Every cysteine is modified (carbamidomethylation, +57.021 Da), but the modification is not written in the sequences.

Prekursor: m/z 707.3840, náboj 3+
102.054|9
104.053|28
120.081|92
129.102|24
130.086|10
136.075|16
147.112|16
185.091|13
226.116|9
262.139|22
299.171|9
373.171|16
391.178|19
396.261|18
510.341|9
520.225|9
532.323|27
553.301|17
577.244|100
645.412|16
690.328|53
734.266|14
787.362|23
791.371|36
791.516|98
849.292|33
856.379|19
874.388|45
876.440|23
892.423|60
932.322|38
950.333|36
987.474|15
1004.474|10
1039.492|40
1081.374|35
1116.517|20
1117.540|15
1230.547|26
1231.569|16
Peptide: IREESGDSLENVPALHLLK [90%]
PTMs: none | Elemental formula: C92H154N26O31 | Monoisotopic mass: 2119.1273 Da | Share of listed intensity explained: 35% | Bonds covered: 8 of 18 | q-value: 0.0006 | Order taken from the database: I1-D7, P13-L15, H16-L18
Fragment assignments: 147.112 [y1+], 510.341 [y4+], 791.516 [y7+], 396.261 [y7++], 787.362 [b7+], 874.388 [b8+], 987.474 [b9+], 1116.517 [b10+], 1230.547 [b11+], 129.102 [y1-H2O+], 130.086 [y1-NH3+], 856.379 [b8-H2O+], 373.171 [GDSL internal], 532.323 [PALHL internal], 645.412 [PALHLL internal], 102.054 [immonium E]

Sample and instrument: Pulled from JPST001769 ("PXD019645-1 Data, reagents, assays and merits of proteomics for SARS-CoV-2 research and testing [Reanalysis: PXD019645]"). For digestion, trypsin was used. Analysis was carried out on Orbitrap Fusion Lumos.